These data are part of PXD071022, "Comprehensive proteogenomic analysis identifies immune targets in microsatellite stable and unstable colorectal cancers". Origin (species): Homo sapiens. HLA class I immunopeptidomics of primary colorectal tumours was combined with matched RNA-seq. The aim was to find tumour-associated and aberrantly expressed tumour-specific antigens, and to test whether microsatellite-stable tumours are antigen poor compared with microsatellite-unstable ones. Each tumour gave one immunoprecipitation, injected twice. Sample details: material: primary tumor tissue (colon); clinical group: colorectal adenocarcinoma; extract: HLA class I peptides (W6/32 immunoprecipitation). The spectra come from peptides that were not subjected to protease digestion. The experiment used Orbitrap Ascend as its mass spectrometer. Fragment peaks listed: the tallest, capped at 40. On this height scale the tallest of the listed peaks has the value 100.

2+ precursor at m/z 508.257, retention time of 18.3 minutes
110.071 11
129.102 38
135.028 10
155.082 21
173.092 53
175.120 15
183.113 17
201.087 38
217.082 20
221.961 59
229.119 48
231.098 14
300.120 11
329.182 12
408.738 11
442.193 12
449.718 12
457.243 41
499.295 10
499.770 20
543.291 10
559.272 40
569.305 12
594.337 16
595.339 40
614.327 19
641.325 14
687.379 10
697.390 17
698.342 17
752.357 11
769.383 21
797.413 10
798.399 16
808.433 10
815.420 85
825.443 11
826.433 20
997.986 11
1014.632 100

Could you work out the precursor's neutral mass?
Taking the proton mass 1.00728 off the m/z and then multiplying by 2 gives 1014.499 Da.

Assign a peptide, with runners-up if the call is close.
- AEKQPSQEV (0.99)

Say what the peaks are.
559.272 y5
815.420 y7 +KQ
201.087 b2 +AE
329.182 b3 +K
457.243 b4 +Q
641.325 b6 +PS
769.383 b7 +Q
449.718 b8²⁺ +E
229.119 y2-H2O
797.413 y7-H2O
798.399 y7-NH3
752.357 b7-NH3
173.092 a2
442.193 PSQE internal

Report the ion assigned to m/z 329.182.
m/z 329.182 is identified as b3, representing the first 3 residues (AEK), charge 1+.

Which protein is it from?
Histone acetyltransferase p300 (EP300, Q09472), residues 968 to 976.

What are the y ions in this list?
y5 and y7.